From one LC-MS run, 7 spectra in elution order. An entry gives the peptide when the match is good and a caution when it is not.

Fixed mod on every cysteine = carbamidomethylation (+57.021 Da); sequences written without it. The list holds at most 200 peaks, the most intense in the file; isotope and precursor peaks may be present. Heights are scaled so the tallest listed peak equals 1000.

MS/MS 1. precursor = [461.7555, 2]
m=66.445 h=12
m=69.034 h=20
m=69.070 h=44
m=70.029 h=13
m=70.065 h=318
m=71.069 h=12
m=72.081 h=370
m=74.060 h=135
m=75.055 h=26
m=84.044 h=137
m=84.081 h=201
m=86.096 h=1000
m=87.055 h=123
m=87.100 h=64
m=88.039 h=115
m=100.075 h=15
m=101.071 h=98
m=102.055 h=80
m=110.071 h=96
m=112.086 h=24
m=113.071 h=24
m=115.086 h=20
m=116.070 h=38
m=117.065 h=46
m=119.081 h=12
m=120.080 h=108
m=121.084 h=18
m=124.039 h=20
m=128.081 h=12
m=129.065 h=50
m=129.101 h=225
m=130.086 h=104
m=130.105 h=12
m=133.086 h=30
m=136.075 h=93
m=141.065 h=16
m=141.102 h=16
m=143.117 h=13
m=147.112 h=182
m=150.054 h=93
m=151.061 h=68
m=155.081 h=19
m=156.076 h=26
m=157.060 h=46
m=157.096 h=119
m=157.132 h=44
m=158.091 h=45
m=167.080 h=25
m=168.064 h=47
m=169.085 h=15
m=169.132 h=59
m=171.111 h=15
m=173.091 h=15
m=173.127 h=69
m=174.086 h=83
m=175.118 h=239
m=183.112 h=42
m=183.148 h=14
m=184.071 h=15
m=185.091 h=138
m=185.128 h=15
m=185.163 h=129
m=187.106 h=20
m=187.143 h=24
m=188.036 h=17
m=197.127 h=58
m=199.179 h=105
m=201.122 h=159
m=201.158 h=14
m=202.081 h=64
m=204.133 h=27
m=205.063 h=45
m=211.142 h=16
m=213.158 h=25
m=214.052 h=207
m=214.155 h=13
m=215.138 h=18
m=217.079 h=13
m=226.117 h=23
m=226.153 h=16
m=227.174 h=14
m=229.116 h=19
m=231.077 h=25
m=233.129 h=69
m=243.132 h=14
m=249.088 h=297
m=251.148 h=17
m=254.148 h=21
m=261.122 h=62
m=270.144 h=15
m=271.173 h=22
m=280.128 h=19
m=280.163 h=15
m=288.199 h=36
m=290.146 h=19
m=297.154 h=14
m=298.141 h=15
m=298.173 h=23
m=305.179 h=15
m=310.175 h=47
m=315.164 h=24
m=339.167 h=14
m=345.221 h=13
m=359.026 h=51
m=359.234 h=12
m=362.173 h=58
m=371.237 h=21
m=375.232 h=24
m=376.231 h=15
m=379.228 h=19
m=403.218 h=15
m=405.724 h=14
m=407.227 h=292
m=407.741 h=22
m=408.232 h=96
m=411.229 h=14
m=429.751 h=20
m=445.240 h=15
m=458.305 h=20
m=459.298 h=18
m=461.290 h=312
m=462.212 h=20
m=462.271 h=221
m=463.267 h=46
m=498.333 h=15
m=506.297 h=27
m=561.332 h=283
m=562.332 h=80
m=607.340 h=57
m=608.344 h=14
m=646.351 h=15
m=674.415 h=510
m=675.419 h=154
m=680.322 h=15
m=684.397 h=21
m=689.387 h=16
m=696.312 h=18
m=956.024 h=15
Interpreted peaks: 86.096 -> imm. L/I | 674.415 -> y6 | 72.081 -> imm. V | 249.088 -> b2 | 561.332 -> y5 | 175.118 -> y1 | 675.419 -> y6 M+1 | 185.091 -> b2-CH4SO | 74.060 -> a1 | 562.332 -> y5 M+1 | 87.100 -> imm. L/I M+1 | 362.173 -> b3 | 158.091 -> y1-NH3 | 288.199 -> y2 | 231.077 -> b2-H2O | 112.086 -> imm. R-NH3 | 375.232 -> y3 | 298.173 -> b3-CH4SO | 271.173 -> y2-NH3 | 429.751 -> precursor-CH4SO²⁺ | 379.228 -> y7-CH4SO²⁺ | 445.240 -> y4-NH3 | 411.229 -> y7²⁺
Likeliest peptide: TM[Oxidation]LVSSLR (prob. 0.98)
Modified residues: oxidation on M2
Precursor mass error: +1.2 ppm
Explained intensity: 38%
Bond coverage: 6 of 7
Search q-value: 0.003
Specificity: one end was not made by the enzyme

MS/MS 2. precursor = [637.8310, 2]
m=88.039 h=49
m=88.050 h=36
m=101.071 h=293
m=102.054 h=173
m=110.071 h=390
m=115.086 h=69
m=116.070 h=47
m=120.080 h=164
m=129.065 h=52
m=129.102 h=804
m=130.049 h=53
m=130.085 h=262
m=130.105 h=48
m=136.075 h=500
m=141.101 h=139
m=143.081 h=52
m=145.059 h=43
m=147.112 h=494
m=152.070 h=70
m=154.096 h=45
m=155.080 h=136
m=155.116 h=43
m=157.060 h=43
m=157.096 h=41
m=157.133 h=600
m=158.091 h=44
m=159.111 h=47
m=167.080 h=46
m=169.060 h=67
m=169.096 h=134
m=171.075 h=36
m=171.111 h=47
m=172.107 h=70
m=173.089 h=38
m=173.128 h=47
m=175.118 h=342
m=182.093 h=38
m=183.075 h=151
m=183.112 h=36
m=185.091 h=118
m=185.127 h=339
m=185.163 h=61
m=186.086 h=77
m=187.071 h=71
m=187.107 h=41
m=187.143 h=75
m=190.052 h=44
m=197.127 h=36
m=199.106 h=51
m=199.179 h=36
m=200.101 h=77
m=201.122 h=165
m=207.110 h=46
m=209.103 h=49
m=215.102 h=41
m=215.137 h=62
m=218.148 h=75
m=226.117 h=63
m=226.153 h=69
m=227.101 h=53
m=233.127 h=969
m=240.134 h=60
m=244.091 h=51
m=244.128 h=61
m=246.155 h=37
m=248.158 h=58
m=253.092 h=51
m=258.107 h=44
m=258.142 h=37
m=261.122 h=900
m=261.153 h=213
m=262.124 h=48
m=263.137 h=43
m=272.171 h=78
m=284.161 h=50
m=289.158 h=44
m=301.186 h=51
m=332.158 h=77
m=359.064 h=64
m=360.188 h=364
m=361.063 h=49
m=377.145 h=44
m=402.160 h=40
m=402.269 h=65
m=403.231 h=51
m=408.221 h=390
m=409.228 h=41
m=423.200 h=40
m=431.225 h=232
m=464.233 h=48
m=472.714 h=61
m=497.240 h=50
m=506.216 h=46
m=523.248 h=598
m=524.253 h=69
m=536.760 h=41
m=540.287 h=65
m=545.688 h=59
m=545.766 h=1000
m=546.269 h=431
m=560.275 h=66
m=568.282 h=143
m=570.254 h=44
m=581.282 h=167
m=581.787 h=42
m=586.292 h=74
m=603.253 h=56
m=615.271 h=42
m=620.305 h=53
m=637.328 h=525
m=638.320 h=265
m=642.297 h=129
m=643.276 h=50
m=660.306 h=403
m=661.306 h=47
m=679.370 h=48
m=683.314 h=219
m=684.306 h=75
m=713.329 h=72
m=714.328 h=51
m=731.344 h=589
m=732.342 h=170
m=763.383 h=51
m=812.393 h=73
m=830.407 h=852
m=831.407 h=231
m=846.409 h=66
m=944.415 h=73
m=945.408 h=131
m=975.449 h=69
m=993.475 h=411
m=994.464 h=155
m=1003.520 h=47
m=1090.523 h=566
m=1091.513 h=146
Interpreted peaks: 545.766 -> y9²⁺ | 233.127 -> internal-PY-CO | 261.122 -> internal-PY | 830.407 -> y7 | 129.102 -> y1-H2O | 157.133 -> a2 | 523.248 -> y4 | 731.344 -> y6 | 1090.523 -> y9 | 136.075 -> imm. Y | 147.112 -> y1 | 546.269 -> y9²⁺ M+1 | 993.475 -> y8 | 660.306 -> y5 | 408.221 -> y3 | 110.071 -> imm. H | 360.188 -> internal-PYV | 185.127 -> b2 | 130.085 -> y1-NH3 | 431.225 -> internal-APYV | 831.407 -> y7 M+1 | 683.314 -> internal-PYVAHN[Deamidated] | 261.153 -> y2 | 732.342 -> y6 M+1 | 581.282 -> y10²⁺ | 120.080 -> imm. F | 568.282 -> internal-PYVAH | 141.101 -> internal-AP-CO | 169.096 -> internal-AP | 332.158 -> internal-APY | 524.253 -> y4 M+1 | 244.128 -> y2-NH3 | 253.092 -> internal-HN[Deamidated] | 643.276 -> y5-NH3 | 497.240 -> y8²⁺ | 209.103 -> internal-AH | 130.105 -> y1-H2O M+1 | 262.124 -> internal-PY M+1 | 661.306 -> y5 M+1 | 171.111 -> internal-VA | 506.216 -> y4-NH3 | 377.145 -> internal-N[Deamidated]FN | 263.137 -> internal-YV | 581.787 -> y10²⁺ M+1 | 409.228 -> y3 M+1
Likeliest peptide: IAPYVAHN[Deamidated]FNK (prob. 0.98)
Modified residues: deamidation on N8
Precursor mass error: +1.5 ppm
Explained intensity: 66%
Bond coverage: 10 of 10
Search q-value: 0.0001

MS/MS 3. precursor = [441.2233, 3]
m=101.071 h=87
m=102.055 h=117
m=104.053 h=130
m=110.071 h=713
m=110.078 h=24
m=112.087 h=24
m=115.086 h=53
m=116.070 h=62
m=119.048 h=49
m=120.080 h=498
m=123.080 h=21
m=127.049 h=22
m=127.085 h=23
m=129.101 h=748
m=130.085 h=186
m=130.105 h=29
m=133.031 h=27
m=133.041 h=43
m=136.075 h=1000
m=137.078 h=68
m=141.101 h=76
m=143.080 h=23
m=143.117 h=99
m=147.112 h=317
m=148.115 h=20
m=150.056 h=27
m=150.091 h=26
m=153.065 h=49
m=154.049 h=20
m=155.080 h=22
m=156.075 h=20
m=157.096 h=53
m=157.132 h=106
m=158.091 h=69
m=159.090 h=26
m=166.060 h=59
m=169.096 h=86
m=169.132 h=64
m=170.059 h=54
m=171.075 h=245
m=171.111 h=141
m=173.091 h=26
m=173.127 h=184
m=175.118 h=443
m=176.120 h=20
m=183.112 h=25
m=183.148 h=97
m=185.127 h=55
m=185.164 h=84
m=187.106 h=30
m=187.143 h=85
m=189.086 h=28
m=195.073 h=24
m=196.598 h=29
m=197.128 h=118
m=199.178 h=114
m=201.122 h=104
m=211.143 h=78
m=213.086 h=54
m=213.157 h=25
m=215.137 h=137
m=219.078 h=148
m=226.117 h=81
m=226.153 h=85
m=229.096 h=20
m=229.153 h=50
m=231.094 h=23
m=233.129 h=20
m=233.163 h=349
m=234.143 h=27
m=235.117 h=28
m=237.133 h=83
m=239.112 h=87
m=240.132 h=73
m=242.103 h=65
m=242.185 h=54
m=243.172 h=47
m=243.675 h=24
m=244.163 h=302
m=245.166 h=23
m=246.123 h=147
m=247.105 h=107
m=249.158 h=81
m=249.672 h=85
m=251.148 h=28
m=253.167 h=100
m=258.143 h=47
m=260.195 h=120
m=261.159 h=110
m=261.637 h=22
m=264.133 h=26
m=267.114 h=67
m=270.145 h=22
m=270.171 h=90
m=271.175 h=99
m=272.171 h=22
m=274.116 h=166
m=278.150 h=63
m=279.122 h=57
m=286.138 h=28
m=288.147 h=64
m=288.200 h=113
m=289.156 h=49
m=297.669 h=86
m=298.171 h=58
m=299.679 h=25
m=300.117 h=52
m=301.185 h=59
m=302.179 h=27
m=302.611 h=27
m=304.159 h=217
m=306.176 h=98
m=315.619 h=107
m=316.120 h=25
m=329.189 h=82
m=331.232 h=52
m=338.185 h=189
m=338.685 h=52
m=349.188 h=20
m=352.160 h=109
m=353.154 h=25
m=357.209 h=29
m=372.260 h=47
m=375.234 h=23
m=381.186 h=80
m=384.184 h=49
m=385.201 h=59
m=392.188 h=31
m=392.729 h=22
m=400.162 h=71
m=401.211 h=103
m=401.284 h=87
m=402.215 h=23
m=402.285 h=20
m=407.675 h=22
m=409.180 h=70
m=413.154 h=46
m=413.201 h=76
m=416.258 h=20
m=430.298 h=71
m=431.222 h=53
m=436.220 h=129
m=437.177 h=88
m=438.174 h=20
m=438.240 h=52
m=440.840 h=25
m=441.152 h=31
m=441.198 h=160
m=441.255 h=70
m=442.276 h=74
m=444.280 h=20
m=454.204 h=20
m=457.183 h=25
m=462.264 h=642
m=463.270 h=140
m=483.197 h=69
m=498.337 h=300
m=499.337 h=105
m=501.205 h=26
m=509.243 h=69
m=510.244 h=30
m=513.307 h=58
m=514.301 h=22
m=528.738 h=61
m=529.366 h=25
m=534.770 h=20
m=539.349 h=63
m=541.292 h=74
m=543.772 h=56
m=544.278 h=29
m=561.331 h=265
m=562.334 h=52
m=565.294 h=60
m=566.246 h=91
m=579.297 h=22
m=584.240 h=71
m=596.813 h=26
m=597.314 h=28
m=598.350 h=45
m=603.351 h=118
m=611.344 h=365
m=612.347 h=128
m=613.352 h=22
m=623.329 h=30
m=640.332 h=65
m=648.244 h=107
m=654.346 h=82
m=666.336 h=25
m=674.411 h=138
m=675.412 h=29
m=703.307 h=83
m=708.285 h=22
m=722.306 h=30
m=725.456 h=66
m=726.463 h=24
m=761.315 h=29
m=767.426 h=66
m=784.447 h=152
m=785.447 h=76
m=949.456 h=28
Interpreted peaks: 462.264 -> y4 | 175.118 -> y1 | 561.331 -> y5 | 463.270 -> y4 M+1 | 674.411 -> y6 | 104.053 -> imm. M | 288.200 -> y2 | 648.244 -> b6 | 271.175 -> y2-NH3 | 169.096 -> b2 | 141.101 -> a2 | 240.132 -> b3 | 400.162 -> b4 | 483.197 -> b5-H2O | 158.091 -> y1-NH3 | 562.334 -> y5 M+1 | 133.041 -> imm. C(cam) | 675.412 -> y6 M+1 | 501.205 -> b5 | 112.087 -> imm. R-NH3 | 375.234 -> y3 | 176.120 -> y1 M+1
Likeliest peptide: PAACTM[Oxidation]LVSSLR (prob. 0.99)
Modified residues: oxidation on M6
Precursor mass error: -3.7 ppm
Explained intensity: 15%
Bond coverage: 10 of 11
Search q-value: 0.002

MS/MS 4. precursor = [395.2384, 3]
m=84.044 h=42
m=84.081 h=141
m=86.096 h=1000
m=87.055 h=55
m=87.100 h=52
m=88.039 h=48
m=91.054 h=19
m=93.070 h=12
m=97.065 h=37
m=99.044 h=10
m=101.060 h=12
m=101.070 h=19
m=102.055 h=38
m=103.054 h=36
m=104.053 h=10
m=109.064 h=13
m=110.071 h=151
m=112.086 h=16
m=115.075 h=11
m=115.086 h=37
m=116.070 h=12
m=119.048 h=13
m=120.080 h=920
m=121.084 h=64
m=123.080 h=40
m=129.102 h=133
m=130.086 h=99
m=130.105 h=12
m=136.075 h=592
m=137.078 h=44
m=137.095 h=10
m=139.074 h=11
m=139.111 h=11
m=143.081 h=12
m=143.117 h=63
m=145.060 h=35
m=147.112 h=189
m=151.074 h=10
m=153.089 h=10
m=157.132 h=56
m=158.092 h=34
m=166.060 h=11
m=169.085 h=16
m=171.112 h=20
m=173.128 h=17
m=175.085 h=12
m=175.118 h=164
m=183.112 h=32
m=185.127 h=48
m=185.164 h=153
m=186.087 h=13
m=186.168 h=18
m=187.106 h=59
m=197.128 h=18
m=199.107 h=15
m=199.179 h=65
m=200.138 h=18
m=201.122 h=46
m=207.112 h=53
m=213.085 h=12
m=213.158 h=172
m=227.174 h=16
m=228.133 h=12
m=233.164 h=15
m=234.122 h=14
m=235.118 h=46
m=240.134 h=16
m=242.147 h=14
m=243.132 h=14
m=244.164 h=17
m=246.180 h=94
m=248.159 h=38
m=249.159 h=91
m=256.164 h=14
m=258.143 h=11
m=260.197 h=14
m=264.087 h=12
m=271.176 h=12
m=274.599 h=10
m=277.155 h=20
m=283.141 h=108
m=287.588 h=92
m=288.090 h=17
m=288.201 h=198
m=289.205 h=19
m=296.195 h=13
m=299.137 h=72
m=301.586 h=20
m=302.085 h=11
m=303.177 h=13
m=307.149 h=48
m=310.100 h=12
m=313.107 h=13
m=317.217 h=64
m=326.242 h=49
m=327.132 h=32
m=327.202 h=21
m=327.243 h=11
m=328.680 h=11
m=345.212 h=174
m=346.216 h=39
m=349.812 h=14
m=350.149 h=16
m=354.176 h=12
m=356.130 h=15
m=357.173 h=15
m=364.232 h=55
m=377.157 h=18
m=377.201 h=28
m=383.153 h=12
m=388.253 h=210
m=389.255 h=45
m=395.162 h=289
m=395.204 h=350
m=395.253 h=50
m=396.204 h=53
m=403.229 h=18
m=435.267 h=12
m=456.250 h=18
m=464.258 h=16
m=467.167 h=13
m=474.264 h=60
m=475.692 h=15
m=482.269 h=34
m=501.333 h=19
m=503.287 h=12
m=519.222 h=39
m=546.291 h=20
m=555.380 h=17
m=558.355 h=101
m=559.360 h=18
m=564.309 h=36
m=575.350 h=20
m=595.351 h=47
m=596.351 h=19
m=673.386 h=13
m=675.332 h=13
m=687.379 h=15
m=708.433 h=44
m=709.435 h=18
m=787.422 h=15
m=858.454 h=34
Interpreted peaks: 86.096 -> imm. L/I | 388.253 -> y4 | 147.112 -> y1 | 213.158 -> b2 | 185.164 -> a2 | 84.081 -> imm. K-NH3 | 129.102 -> y1-H2O | 558.355 -> y6 | 130.086 -> y1-NH3 | 246.180 -> y2 | 317.217 -> y3 | 87.055 -> imm. N | 87.100 -> imm. L/I M+1 | 326.242 -> b3 | 389.255 -> y4 M+1 | 858.454 -> y9 | 501.333 -> y5 | 186.168 -> a2 M+1 | 559.360 -> y6 M+1 | 787.422 -> y8 | 357.173 -> internal-N[Deamidated]GIA | 256.164 -> internal-IAA | 242.147 -> internal-GIA | 673.386 -> y7 | 130.105 -> y1-H2O M+1 | 327.243 -> b3 M+1 | 328.680 -> y7-NH3²⁺
Likeliest peptide: VLIANN[Deamidated]GIAAVK (prob. 0.95)
Modified residues: deamidation on N6
Precursor mass error: -3.2 ppm
Explained intensity: 32%
Bond coverage: 10 of 11
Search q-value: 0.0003

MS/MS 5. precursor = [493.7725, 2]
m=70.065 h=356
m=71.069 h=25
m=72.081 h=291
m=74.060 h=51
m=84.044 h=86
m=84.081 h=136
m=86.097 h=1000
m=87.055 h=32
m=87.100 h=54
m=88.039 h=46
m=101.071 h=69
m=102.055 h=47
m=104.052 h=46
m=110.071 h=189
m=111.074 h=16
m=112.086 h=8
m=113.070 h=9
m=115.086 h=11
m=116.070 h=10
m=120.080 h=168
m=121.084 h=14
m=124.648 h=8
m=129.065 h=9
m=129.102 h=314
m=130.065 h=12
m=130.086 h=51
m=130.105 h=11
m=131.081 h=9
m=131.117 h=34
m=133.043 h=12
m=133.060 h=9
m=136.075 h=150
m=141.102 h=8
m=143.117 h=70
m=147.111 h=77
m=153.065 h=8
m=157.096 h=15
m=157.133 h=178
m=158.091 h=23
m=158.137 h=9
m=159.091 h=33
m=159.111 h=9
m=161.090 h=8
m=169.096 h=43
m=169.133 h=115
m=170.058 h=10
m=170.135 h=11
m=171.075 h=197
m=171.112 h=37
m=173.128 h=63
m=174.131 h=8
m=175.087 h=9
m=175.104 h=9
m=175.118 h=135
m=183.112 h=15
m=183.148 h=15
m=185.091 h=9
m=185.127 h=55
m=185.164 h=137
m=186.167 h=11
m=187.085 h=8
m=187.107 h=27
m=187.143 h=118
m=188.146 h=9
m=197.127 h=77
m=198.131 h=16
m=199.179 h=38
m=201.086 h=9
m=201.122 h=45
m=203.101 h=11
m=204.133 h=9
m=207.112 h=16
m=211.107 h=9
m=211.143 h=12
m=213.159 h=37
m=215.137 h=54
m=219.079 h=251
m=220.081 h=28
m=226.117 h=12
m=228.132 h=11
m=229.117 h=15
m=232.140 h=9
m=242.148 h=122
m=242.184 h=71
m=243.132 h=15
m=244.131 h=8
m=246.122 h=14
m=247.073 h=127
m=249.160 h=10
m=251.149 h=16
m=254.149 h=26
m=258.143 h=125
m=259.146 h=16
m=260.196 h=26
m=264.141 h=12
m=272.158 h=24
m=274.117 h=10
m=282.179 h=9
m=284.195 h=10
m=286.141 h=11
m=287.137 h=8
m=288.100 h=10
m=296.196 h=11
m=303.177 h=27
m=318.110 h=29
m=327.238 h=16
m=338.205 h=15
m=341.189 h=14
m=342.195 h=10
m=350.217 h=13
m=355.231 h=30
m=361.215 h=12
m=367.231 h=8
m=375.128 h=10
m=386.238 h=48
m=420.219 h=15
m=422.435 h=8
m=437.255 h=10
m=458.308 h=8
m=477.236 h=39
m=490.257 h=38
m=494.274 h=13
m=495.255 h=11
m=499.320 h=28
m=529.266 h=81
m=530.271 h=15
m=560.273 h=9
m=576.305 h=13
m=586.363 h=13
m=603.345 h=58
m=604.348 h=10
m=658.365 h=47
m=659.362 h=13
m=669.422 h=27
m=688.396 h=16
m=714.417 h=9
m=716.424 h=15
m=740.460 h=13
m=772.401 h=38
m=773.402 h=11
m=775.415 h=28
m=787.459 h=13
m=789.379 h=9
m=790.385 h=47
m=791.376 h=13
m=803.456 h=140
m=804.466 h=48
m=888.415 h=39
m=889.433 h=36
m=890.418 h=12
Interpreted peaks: 86.097 -> imm. L/I | 70.065 -> imm. P | 219.079 -> a2 | 84.081 -> imm. K-NH3 | 247.073 -> b2 | 258.143 -> y3 | 242.148 -> internal-AGL | 87.100 -> imm. L/I M+1 | 386.238 -> y4 | 88.039 -> a1 | 104.052 -> imm. M | 355.231 -> internal-AGLL | 318.110 -> b3 | 499.320 -> y5 | 220.081 -> a2 M+1 | 669.422 -> y7 | 71.069 -> imm. P M+1 | 259.146 -> y3 M+1 | 740.460 -> y8 | 375.128 -> b4 | 284.195 -> internal-GLL | 161.090 -> y2
Likeliest peptide: DMAGLLKPAA (prob. 0.65) / another sequence or form (prob. 0.35)

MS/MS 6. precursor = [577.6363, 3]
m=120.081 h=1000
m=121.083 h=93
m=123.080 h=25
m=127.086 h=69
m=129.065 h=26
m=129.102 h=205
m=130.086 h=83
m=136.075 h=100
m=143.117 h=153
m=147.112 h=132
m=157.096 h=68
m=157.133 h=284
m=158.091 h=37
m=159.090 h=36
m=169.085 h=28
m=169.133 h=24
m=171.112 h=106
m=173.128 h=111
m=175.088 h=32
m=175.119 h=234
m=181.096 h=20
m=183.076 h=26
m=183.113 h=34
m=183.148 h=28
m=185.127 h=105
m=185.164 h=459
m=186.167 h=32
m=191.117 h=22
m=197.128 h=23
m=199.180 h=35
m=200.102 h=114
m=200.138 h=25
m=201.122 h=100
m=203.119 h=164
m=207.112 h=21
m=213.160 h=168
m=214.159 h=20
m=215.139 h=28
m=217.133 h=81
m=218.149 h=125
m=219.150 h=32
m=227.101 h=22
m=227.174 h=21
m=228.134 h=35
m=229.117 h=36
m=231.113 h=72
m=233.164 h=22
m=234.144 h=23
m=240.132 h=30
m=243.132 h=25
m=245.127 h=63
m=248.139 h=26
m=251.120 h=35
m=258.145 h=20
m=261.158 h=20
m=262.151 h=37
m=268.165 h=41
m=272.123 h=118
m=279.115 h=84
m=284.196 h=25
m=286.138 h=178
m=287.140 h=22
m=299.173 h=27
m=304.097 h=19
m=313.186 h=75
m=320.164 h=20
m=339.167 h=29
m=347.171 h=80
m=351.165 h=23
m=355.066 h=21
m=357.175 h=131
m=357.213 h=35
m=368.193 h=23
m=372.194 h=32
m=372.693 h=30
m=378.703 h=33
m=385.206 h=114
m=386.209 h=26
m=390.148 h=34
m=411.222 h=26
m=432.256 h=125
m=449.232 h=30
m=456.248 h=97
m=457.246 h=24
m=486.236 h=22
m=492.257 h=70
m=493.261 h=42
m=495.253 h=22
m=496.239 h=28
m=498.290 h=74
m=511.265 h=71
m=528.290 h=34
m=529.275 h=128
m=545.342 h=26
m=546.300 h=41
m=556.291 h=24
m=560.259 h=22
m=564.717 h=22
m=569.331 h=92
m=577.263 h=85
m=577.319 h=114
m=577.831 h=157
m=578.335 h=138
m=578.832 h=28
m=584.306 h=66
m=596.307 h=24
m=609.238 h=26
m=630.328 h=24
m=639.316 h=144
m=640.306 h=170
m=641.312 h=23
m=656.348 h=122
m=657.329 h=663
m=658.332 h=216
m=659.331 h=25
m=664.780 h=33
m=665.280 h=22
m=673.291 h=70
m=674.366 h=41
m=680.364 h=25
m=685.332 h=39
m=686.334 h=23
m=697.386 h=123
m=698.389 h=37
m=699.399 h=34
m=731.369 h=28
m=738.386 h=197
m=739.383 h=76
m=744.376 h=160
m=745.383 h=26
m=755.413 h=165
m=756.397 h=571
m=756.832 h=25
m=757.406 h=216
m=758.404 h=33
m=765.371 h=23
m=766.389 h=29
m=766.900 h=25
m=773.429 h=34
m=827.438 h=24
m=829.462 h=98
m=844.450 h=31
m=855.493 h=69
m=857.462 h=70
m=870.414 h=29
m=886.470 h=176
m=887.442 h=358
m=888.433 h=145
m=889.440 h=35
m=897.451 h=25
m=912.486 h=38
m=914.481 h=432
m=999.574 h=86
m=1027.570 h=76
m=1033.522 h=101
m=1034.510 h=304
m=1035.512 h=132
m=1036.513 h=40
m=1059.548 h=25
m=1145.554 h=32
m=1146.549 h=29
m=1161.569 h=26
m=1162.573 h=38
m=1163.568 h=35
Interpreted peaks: none
Likeliest peptide: unidentified

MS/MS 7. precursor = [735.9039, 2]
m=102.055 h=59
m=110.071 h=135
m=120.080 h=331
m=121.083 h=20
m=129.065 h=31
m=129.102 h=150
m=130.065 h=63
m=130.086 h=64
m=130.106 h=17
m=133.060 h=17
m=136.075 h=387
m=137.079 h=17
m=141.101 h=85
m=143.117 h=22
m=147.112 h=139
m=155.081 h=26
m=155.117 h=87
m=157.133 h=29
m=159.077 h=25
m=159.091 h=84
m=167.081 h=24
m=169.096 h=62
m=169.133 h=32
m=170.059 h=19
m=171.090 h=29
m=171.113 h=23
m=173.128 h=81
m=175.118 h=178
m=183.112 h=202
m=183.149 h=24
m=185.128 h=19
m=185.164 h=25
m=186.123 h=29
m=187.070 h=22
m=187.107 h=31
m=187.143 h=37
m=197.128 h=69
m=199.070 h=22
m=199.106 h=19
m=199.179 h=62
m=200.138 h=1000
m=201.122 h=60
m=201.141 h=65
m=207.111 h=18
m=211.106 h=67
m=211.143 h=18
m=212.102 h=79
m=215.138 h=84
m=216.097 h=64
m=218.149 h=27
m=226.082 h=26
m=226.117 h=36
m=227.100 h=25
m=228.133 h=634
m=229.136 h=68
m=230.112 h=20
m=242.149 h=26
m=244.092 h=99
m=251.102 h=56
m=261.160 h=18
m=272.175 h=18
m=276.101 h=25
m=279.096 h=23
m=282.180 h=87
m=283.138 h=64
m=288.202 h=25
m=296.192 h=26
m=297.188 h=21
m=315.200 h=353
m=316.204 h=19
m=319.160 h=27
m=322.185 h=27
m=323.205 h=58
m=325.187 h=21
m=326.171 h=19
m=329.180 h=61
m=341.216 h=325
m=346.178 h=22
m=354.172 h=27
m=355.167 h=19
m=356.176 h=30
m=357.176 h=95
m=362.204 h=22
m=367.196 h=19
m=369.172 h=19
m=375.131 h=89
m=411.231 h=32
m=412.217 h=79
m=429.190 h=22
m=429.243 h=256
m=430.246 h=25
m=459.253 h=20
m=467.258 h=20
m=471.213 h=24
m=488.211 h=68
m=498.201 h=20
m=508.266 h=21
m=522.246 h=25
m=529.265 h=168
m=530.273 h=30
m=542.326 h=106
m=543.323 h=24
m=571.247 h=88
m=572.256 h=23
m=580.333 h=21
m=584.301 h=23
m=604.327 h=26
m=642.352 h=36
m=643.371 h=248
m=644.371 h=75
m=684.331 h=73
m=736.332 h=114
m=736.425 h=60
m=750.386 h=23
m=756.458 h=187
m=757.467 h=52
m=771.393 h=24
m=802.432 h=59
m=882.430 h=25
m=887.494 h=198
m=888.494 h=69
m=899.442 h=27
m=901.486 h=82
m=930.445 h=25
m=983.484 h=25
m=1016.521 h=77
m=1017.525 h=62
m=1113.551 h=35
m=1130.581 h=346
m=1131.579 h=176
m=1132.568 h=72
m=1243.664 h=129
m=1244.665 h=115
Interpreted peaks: 200.138 -> a2 | 228.133 -> b2 | 315.200 -> y3 | 1130.581 -> y10 | 341.216 -> b3 | 429.243 -> y4 | 643.371 -> y6 | 887.494 -> y8 | 756.458 -> y7 | 1131.579 -> y10 M+1 | 129.102 -> y1-H2O | 147.112 -> y1 | 1243.664 -> y11 | 1244.665 -> y11 M+1 | 542.326 -> y5 | 244.092 -> internal-NQ[Deamidated] | 357.176 -> internal-INQ[Deamidated] | 375.131 -> internal-NQ[Deamidated]M | 141.101 -> internal-PA-CO | 215.138 -> internal-LT | 212.102 -> internal-NP | 412.217 -> y4-NH3 | 644.371 -> y6 M+1 | 197.128 -> internal-LT-H2O | 888.494 -> y8 M+1 | 229.136 -> b2 M+1 | 488.211 -> internal-INQ[Deamidated]M | 211.106 -> b2-NH3 | 201.141 -> a2 M+1 | 283.138 -> internal-NPA | 130.086 -> y1-NH3 | 216.097 -> internal-NQ[Deamidated]-CO | 169.096 -> internal-PA | 329.180 -> internal-TIN | 201.122 -> y2-NH3 | 323.205 -> b3-H2O | 757.467 -> y7 M+1 | 187.143 -> internal-LT-CO | 1113.551 -> y10-NH3 | 411.231 -> y4-H2O | 218.149 -> y2 | 430.246 -> y4 M+1 | 584.301 -> b5 | 346.178 -> internal-MLT | 297.188 -> y3-H2O | 325.187 -> internal-INP | 316.204 -> y3 M+1 | 130.106 -> y1-H2O M+1
Likeliest peptide: NLINQ[Deamidated]MLTINPAK (prob. 0.90) / NLIN[Deamidated]QMLTINPAK (prob. 0.10)
Localization is not certain.
Modified residues: deamidation on Q5
Precursor mass error: +1.4 ppm
Explained intensity: 60%
Bond coverage: 10 of 12

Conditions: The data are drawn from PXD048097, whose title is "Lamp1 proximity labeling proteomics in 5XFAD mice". Taxonomy: Mus musculus. Conditions of this sample: treatment: proximity labeling with Lamp1 bait. Cleaved with trypsin. Precursors were fragmented using HCD; instrument: Q Exactive.